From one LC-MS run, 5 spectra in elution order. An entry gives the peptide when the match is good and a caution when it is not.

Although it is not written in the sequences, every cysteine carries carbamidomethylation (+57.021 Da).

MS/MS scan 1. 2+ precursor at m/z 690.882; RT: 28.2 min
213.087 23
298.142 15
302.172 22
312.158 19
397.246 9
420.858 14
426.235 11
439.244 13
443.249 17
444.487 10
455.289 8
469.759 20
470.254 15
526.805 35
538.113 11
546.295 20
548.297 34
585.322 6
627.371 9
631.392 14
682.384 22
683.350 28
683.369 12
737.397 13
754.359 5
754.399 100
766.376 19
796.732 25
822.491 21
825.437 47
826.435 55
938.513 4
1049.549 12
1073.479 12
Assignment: ETVLIAAHGNSLR (highly likely)
PTMs: none; Matched intensity: 44%; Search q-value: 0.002
Peak annotations: 754.399 y7; 825.437 y8; 683.350 y6; 213.087 b2-H2O; 302.172 a3; 469.759 y9++; 546.295 y5; 312.158 b3-H2O; 443.249 b4; 627.371 b6; 938.513 y9

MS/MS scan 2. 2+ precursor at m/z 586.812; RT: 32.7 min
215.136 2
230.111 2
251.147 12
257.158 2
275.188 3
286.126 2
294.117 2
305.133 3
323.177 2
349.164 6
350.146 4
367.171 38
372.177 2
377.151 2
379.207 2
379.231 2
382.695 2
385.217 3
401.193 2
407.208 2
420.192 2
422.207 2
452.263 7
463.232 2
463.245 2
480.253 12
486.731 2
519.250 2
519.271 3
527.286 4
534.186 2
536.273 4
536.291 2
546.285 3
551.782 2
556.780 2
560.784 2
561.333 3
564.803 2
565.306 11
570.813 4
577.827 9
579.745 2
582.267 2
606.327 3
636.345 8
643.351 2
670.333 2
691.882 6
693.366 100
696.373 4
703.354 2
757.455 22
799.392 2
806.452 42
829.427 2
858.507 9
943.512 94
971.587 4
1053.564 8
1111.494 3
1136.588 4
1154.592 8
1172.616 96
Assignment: TQHIGAYQVR (almost certain)
PTMs: none; Matched intensity: 73%; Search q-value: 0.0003
Peak annotations: 693.366 y6; 1172.616 parent; 943.512 y8; 806.452 y7; 367.171 b3; 480.253 b4; 565.306 y4; 636.345 y5; 452.263 a4; 349.164 b3-H2O; 350.146 b3-NH3; 519.271 b5-H2O; 385.217 y3-NH3; 257.158 y2-NH3; 230.111 b2; 463.232 b4-NH3; 536.291 y9++; 379.207 internal QHI

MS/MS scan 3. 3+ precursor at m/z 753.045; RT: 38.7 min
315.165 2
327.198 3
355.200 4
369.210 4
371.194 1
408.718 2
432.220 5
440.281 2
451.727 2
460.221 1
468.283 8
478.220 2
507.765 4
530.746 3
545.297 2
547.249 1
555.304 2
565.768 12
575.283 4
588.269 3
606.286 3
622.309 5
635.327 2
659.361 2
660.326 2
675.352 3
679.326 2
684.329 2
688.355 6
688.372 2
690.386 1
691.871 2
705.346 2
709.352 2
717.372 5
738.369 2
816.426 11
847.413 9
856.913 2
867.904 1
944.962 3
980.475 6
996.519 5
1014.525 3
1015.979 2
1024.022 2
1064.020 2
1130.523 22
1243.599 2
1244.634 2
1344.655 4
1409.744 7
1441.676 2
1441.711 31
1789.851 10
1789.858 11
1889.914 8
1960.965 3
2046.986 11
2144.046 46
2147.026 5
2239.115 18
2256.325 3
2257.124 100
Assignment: IPSAVGYQPTLAT[Dehydrated]EMGNLQER (about even); else IPSAVGYQPTLATE[Dehydrated]MGNLQER (less likely)
Peak annotations for the first candidate: 2257.124 parent; 2144.046 y20; 1441.711 y13; 1130.523 y10; 565.768 y10++; 816.426 b8; 2046.986 y19; 1789.851 y16; 847.413 y7; 468.283 b5; 980.475 y18++; 996.519 b10-H2O; 432.220 y3; 622.309 y11++; 575.283 internal PSAVGY; 1344.655 y12; 355.200 internal PSAV; 369.210 b4; 1014.525 b10; 944.962 y17++; 545.297 y4; 1064.020 y20-NH3++; 688.372 b7; 1243.599 y11; 315.165 internal SAVG; 371.194 internal LQE

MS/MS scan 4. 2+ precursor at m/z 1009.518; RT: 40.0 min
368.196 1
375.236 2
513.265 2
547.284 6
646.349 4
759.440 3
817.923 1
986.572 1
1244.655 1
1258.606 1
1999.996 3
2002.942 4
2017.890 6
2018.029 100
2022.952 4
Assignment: PSSIQGGFNSGNLLVGDISR (highly likely)
PTMs: none; Matched intensity: 86%; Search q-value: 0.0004
Peak annotations: 2018.029 parent; 547.284 y5; 646.349 y6; 759.440 y7; 513.265 b5; 375.236 y3; 986.572 y9; 1244.655 y12

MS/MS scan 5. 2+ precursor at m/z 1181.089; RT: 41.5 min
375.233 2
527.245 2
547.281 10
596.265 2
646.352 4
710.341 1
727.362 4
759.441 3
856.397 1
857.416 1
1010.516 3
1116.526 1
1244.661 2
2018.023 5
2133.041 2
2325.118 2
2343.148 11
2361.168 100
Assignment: LNDPSSIQGGFNSGNLLVGDISR isolated at M+1 (highly likely)
PTMs: none; Matched intensity: 24%
Peak annotations: 547.281 y5; 2018.023 y20; 727.362 b7; 646.352 y6; 759.441 y7; 2133.041 y21; 596.265 b6-H2O; 1244.661 y12; 375.233 y3; 527.245 b5; 1116.526 b11; 710.341 b7-NH3

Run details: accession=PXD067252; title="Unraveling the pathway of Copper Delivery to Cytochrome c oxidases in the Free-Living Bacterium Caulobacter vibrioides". Sample organism: Caulobacter vibrioides NA1000. The study examines how Caulobacter vibrioides delivers copper to its aa3-type and cbb3-type cytochrome c oxidases, including the roles of the FixI ATPase, the PccA chaperone, CtaG and the outer membrane receptor TccA. Label-free proteomics compared whole-cell proteomes of wild type and Cu-trafficking or oxidase mutants, and of cells grown aerobically or microaerobically in PYE medium. Sample details: strain: NA1000; material: whole cells. enzyme=trypsin. Instrument of acquisition: timsTOF Pro.